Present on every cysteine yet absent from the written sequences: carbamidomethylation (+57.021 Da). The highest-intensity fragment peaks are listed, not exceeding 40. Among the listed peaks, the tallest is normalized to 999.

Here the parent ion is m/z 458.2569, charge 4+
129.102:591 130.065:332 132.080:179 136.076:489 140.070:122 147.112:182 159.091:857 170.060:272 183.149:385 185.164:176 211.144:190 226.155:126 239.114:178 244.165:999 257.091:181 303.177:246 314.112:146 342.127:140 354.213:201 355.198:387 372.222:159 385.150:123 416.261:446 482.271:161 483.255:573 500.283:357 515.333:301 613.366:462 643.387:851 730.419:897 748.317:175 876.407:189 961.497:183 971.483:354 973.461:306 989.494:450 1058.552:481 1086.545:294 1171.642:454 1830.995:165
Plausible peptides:
1. ETEYKDKIPLLQQPK: 90%
Mods: none
Molecular formula: C83H136N20O26
Theoretical neutral mass: 1828.9935 Da
Matched intensity: 43%
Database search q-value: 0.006
Protein: Peptidyl-glycine alpha-amidating monooxygenase (PAM, P19021)
Location: 364-378
Species: Homo sapiens
Neutral mass: 1828.998 Da
Residues the ladder does not order: E1-L10
Marked peaks:
147.112	y1
244.165	y2
372.222	y3
500.283	y4
613.366	y5
129.102	y1-18
226.155	y2-18
354.213	y3-18
355.198	y3-17
482.271	y4-18
483.255	y4-17
342.127	b3-18
748.317	b6-18
876.407	b7-18
989.494	b8-18
1086.545	b9-18
136.076	imm Y

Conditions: Source organism: Homo sapiens. Label-free proteomics of cerebrospinal fluid from children with bacterial meningitis, viral meningitis and non-infected hospital controls. The aim is to find proteins that distinguish bacterial meningitis from the other groups as diagnostic biomarkers. Recorded for this sample: material: cerebrospinal fluid. Proteolysis: trypsin. Acquisition was done on Q Exactive. Fragment peaks have been charge-reduced to 1+ wherever their charge could be determined.